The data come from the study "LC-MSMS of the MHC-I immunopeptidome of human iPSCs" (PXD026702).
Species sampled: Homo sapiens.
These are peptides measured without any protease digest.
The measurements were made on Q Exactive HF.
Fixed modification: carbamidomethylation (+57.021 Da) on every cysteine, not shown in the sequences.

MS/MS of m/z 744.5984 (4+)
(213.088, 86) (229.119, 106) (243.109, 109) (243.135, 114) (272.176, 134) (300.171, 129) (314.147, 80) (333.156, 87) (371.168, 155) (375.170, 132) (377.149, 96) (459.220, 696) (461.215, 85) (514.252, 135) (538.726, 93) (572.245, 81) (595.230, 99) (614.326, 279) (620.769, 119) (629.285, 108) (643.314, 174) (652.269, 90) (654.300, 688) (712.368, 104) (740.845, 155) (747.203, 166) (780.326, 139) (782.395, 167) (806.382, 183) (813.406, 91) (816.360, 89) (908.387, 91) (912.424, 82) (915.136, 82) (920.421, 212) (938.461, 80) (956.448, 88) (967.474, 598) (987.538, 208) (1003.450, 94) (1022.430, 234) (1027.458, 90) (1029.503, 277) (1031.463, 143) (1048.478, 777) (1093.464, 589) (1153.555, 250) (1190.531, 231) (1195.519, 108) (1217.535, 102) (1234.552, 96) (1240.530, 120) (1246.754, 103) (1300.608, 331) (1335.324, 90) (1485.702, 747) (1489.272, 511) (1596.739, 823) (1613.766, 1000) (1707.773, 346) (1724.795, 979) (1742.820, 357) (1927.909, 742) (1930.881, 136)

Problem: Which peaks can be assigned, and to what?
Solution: int NQ 243.11 | int QQG 314.15 | int GQF 333.16 | y3 371.17 | int QGQF 461.22 | b6 643.31 | y5 654.30 | y6 782.40 | b7 806.38 | b8 920.42 | y8 967.47 | b9-NH3 1031.46 | b9 1048.48 | y9 1153.56 | b10-NH3 1217.54 | b10 1234.55 | y10 1300.61 | y12 1485.70 | y13-NH3 1596.74 | y13 1613.77 | y14-NH3 1724.80 | y15 1927.91

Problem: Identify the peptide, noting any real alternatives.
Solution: KNQSQGYNQWQQGQFWGQKPWSQH, secure, 99%
Likely also present: AQHDEAQQNAFYQVLNM(+15.99)PN (3+, m/z 745.33): y3 377.15 | b6 652.27 | b7 780.33 | b8 908.39 | b9 1022.43 | b10 1093.46 | b11 1240.53